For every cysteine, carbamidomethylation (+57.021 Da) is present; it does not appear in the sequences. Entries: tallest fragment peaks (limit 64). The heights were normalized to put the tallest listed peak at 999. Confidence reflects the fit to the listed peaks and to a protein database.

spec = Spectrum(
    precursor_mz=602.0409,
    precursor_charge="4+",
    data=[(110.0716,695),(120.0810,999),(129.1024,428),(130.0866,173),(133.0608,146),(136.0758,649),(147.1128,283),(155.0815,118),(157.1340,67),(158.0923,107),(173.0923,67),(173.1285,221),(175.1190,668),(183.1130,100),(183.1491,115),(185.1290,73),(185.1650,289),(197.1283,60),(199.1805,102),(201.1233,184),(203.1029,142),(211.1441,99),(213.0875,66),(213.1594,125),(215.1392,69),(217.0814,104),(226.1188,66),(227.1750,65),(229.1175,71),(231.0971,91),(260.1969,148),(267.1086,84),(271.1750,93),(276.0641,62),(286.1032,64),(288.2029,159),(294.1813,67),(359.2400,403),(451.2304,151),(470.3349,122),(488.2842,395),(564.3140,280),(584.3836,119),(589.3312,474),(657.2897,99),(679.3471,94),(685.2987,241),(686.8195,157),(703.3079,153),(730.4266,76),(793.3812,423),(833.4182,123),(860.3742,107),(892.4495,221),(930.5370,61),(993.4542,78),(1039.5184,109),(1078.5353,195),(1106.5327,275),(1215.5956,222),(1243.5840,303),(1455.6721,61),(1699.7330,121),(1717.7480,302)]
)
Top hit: YGLLRDDCLHETEDVTEALR, probability 99%
Molecular formula: C101H161N29O37S; Calculated mass: 2404.1329 Da; Share of listed intensity explained: 54%; Cleavages seen: 11 of 19; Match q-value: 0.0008
Annotation:
m/z 110.0716: immonium H
m/z 175.1190: y1
m/z 136.0758: immonium Y
m/z 589.3312: y5
m/z 359.2400: y3
m/z 488.2842: y4
m/z 1243.5840: b10
m/z 1717.7480: b14
m/z 1106.5327: b9
m/z 1215.5956: a10
m/z 173.1285: int(VT-CO)
m/z 1078.5353: a9
m/z 201.1233: int(VT)
m/z 288.2029: y2
m/z 686.8195: b11^2+
m/z 203.1029: int(ET-CO)
m/z 833.4182: b7
m/z 1699.7330: b14-H2O
m/z 158.0923: y1-NH3
m/z 199.1805: int(LL-CO)
m/z 183.1130: int(VT-H2O)
m/z 271.1750: y2-NH3
m/z 231.0971: int(ET)
m/z 267.1086: int(HE)
m/z 993.4542: b8
m/z 185.1290: int(AL)
m/z 157.1340: int(AL-CO)
m/z 213.0875: int(ET-H2O)
m/z 227.1750: int(LL)
m/z 276.0641: int(DC)
m/z 1455.6721: b12-H2O

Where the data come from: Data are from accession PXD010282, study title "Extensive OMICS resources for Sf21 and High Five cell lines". Species in the dataset: Spodoptera frugiperda and Trichoplusia ni. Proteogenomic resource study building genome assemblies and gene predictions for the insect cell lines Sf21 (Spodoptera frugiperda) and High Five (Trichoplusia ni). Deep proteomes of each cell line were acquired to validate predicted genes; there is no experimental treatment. The sample: strain: Sf21; material: cells; extract: tryptic peptides, high pH reversed-phase prefractionated; method: MaxQuant Andromeda peak list, HCD FTMS. The proteins underwent trypsin digestion. Fragment peaks have been charge-reduced to 1+ wherever their charge could be determined.